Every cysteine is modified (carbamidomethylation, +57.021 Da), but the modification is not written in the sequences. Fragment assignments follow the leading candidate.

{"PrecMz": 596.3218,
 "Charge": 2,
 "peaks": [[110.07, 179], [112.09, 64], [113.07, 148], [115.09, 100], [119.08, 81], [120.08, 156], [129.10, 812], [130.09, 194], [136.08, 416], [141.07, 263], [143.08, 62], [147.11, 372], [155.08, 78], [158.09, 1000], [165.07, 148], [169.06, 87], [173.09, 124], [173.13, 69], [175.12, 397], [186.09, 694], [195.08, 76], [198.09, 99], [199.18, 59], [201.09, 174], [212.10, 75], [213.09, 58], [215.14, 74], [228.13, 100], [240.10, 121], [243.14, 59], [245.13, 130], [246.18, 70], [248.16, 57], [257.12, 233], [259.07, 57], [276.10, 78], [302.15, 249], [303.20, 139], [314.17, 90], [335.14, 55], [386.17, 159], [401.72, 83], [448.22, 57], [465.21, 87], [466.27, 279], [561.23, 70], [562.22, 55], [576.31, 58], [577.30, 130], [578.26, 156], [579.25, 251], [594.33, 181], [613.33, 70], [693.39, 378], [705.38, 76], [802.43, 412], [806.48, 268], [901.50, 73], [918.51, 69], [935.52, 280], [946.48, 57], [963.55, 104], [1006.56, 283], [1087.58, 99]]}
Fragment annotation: 147.11 is y1, 246.18 is y2, 303.20 is y3, 466.27 is y4, 594.33 is y5, 693.39 is y6, 806.48 is y7, 935.52 is y8, 1006.56 is y9, 186.09 is b2, 257.12 is b3, 386.17 is b4, 129.10 is y1-18, 130.09 is y1-17, 577.30 is y5-17, 169.06 is b2-17, 240.10 is b3-17, 158.09 is a2, 115.09 is int. AA-28, 143.08 is int. AA, 173.09 is int. AE-28, 201.09 is int. AE, 215.14 is int. EI-28, 228.13 is int. VQ, 243.14 is int. EI, 314.17 is int. AEI, 448.22 is int. VQYG, 136.08 is immonium Y
Putative IDs:
- NAAEIVQYGVK	very strong, 99%
Chemical formula: C53H86N14O17
Calculated monoisotopic mass: 1190.6295 Da
Precursor error: -0.4 ppm
Protein: Semaphorin-3C (SEMA3C, Q99985)
Organism: Homo sapiens

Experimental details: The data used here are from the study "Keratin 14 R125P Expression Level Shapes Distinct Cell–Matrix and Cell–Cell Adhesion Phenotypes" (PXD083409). Organism(s): Homo sapiens. The sample: material: integrin adhesion complexes from keratinocytes; time: 72 h culture; extract: DTBP-crosslinked integrin adhesion complex isolation, in-gel trypsin digestion. The proteins had been digested by trypsin. Data acquired on Q Exactive HF.